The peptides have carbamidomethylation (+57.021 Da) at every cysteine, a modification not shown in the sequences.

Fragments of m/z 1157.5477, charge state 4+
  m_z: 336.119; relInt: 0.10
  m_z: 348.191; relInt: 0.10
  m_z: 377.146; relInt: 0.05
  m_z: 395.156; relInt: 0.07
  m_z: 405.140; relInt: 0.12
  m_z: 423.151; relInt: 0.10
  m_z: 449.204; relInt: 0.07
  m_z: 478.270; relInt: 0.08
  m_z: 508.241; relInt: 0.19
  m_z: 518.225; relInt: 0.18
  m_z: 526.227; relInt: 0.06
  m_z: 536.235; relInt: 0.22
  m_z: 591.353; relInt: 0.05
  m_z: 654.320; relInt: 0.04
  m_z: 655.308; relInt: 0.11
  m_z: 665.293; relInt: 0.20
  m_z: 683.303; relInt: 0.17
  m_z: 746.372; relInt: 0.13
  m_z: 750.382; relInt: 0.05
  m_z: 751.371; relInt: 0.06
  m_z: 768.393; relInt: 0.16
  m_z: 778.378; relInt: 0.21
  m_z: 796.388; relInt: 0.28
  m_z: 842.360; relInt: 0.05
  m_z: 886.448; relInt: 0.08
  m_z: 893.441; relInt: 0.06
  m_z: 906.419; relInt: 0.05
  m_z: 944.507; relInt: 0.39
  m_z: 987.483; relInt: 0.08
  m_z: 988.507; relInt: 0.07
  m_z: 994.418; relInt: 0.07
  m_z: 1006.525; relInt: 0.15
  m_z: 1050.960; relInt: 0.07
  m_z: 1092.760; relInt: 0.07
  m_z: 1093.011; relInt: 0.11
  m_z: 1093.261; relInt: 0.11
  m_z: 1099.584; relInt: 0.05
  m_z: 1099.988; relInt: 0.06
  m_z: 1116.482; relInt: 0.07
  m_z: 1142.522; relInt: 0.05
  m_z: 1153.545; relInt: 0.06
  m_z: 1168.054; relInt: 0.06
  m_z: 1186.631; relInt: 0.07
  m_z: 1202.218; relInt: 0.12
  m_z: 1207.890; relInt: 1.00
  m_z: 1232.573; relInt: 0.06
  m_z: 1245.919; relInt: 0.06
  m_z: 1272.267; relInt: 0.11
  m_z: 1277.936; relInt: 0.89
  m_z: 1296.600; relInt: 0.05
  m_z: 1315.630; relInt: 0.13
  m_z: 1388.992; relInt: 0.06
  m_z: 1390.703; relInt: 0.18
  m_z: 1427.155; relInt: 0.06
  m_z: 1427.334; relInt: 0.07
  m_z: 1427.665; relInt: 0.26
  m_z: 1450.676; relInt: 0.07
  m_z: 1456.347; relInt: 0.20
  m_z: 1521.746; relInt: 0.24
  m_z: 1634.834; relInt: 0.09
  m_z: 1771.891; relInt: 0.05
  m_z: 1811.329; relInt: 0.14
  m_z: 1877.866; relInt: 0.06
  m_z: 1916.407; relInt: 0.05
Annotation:
- int N(deam)GY, 336.119
- b3, 348.191
- int DNF, 377.146
- int SN(deam)GY, 423.151
- int N(deam)GYI, 449.204
- y4, 478.270
- int PGQQD, 526.227
- y5, 591.353
- int PGQQDK, 654.320
- a6, 655.308
- b6-H2O, 665.293
- b6, 683.303
- a7, 768.393
- b7-H2O, 778.378
- b7, 796.388
- y15++, 886.448
- b8, 893.441
- y8-H2O, 944.507
- y17++, 987.483
- b9-H2O, 988.507
- b9, 1006.525
- y9, 1099.584
- y20++, 1168.054
- y31+++, 1207.890
- y21++, 1232.573
- y33+++, 1277.936
- y22++, 1296.600
- y34+++, 1315.630
- y36+++, 1388.992
- y12, 1390.703
- y24++, 1427.155
- y37+++, 1427.334
- y37+++ isotope, 1427.665
- y38+++, 1456.347
- y13, 1521.746
- y14, 1634.834
- y15, 1771.891
- y31++, 1811.329
- y33++, 1916.407
Leading candidate: FLSN(deam)GYIPIPGQQDKDNFQETMEAMHIMGFSHEEILSMLK [0.99]
Theoretical neutral mass: 4626.1579 Da
Source protein: Myosin-10 (MYH10, P35580)
Protein positions: 309-348
Protein's organism: Homo sapiens
Precursor neutral mass: 4626.162 Da
Residues the ladder does not order: F1-L2, G5-Y6, P10-D16, N17-F18, T21-E23, A24-M25, G29-S31, H32-I35, S37-K40

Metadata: Source species: Homo sapiens. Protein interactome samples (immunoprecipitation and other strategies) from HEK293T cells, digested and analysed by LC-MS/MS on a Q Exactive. The digestion used trypsin. Fragmentation method: HCD.